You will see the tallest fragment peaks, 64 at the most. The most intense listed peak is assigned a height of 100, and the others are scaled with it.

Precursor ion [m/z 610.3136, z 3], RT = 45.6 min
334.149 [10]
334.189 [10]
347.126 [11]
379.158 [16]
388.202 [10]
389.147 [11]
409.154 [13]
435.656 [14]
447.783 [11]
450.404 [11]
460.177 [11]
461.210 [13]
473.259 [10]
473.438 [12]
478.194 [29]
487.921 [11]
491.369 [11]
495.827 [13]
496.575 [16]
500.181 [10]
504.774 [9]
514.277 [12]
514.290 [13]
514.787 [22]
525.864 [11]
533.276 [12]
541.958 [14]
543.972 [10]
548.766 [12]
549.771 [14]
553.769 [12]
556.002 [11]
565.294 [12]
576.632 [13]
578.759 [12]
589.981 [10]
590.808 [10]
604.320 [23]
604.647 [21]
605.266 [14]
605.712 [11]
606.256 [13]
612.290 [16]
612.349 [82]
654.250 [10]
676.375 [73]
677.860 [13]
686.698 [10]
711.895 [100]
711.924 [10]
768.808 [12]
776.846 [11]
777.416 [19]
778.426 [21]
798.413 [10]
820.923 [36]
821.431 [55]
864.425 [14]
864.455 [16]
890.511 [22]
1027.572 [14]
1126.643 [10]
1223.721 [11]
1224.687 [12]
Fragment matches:
334.189	PVH internal
379.158	a3
389.147	b3-H2O
460.177	b4-H2O
461.210	b9-H2O²⁺
478.194	b4
514.290	y9²⁺
576.632	y16³⁺
604.320	p-H2O³⁺
604.647	p-NH3³⁺
606.256	b6
612.349	y11²⁺
676.375	y13²⁺
711.895	y14²⁺
777.416	y7
820.923	y15²⁺
821.431	y15²⁺ 13C
864.455	y16²⁺
890.511	y8
1027.572	y9
1126.643	y10
What it could be:
- TSW(+31.99)AGAPVHLGQGQFLK - good, 90%
Molecular formula: C83H125N23O24 | Monoisotopic mass: 1827.9268 Da | Backbone bonds with an ion: 9 of 16 | From protein: Nestin (NES, P48681) | Neutral mass: 1827.919 Da

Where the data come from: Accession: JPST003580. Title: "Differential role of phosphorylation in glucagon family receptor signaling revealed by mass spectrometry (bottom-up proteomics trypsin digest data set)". Sampled organism(s): Homo sapiens. Recorded for this sample: strain: FreeStyle 293-F; material: cells; treatment: glucagon (1-29); dose: 1 µM; time: 10 min. Proteolytic enzyme: trypsin.